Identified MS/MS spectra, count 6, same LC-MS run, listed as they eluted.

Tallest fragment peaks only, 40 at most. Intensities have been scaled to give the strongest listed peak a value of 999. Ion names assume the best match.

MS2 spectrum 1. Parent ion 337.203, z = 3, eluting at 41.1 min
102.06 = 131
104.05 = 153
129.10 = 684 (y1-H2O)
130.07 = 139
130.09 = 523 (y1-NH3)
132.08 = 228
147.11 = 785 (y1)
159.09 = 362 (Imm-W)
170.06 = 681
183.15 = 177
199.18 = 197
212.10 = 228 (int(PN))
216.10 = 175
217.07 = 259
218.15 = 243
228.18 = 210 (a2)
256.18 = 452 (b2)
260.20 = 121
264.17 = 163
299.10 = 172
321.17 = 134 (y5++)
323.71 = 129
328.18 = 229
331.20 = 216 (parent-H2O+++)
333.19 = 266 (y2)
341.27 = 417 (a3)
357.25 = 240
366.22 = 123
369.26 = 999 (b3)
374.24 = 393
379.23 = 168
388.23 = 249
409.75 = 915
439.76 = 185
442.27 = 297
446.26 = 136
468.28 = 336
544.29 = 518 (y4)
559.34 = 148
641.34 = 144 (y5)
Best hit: RVLPPNWK - 99%
Molecular formula: C48H76N14O10
Cleavages seen: 5 of 7
Neutral mass: 1008.587 Da

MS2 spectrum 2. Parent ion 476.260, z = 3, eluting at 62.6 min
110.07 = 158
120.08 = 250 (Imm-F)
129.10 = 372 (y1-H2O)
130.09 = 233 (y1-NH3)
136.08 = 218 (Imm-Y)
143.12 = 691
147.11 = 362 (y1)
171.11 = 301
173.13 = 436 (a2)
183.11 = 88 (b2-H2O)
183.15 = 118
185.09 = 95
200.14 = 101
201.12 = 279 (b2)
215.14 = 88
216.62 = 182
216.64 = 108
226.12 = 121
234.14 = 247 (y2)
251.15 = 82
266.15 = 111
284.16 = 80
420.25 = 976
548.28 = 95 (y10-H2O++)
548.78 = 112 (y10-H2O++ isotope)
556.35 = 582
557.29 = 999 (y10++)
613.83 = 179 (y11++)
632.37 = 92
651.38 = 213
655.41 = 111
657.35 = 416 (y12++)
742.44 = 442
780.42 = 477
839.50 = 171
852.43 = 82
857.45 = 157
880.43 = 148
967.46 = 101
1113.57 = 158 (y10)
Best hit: ISIPFRSAYSASK - 90%
Molecular formula: C65H103N17O19
Cleavages seen: 5 of 12
Neutral mass: 1425.758 Da
Likely also present: LPSVPQIAK [z=2] - 556.35 y5 | 655.41 y6 | 742.44 y7 | 839.50 y8

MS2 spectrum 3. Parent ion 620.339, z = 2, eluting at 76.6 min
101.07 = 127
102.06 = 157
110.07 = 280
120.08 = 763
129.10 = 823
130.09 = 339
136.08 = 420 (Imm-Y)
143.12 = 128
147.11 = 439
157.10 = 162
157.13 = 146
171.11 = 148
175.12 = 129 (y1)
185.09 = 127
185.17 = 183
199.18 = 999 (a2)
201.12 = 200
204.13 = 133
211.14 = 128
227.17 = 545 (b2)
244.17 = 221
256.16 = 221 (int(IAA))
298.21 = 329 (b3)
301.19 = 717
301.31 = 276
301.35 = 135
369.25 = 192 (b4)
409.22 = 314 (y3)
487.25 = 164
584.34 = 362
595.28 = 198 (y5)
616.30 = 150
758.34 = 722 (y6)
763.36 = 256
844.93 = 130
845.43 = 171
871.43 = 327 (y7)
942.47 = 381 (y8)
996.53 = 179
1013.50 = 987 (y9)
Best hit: LIAAIYADYAR - 99%
Molecular formula: C58H90N14O16
Cleavages seen: 7 of 10
Neutral mass: 1238.663 Da

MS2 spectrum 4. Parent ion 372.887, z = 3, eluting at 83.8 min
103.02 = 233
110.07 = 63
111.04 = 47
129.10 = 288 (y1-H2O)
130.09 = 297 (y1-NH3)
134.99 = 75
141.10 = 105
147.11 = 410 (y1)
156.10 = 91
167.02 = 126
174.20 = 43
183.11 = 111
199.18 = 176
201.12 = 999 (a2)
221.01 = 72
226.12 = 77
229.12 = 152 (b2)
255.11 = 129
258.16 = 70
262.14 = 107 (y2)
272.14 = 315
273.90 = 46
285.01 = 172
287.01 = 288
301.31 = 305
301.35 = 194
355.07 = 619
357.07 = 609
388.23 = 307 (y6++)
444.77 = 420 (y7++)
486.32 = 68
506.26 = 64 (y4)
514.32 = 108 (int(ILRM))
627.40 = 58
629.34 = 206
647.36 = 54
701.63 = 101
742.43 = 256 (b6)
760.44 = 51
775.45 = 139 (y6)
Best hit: DLILRMLDK - 99%
Molecular formula: C49H89N13O14S
Cleavages seen: 6 of 8
Neutral mass: 1115.639 Da

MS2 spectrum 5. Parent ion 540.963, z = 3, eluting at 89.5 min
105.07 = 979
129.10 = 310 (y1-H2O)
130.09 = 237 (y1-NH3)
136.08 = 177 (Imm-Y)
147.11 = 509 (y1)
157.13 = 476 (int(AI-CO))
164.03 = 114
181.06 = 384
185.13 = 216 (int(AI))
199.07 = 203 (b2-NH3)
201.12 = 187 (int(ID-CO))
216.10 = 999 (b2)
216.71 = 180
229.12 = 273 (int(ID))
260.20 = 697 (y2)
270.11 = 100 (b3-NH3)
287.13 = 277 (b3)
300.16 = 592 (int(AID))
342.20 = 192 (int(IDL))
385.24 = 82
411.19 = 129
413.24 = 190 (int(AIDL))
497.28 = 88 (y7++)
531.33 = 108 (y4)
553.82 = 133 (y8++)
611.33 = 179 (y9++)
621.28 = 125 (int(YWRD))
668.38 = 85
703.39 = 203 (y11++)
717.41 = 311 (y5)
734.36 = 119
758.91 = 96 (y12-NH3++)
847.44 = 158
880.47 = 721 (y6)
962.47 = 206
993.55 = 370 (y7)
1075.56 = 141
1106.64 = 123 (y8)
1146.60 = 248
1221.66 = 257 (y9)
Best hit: SQAIDLLYWRDIK - 99%
Molecular formula: C75H117N19O21
Cleavages seen: 10 of 12
Neutral mass: 1619.867 Da

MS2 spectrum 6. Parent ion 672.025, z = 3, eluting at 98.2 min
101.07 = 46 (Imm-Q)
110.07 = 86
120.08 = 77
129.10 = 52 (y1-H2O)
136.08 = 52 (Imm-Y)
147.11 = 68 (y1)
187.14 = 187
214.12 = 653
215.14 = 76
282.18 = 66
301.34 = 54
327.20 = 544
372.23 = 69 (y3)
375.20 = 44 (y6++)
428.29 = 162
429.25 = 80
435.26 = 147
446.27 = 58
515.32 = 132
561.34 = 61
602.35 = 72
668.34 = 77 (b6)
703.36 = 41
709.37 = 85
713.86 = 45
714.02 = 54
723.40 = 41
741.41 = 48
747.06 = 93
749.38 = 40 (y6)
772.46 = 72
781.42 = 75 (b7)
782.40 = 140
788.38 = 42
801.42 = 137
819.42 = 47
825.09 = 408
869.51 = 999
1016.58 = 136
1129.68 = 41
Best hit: (pyro)-QRITADLLSNGIDVYPQK - 90%
Molecular formula: C89H144N24O29
Cleavages seen: 5 of 17
Neutral mass: 2013.053 Da
Likely also present: VNLFPGLSPSALK [z=2] - 214.12 b2 | 327.20 b3 | 515.32 y5 | 602.35 y6 | 772.46 y8 | 869.51 y9 | 1016.58 y10

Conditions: Biological source: Mus musculus. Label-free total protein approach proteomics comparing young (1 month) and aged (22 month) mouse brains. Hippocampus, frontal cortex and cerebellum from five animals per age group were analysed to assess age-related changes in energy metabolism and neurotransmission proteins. Sample details: strain: C57BL/10J; extract: SDS lysate, MED FASP LysC and trypsin digest. The protease here was trypsin. Setup: Q Exactive HF, HCD.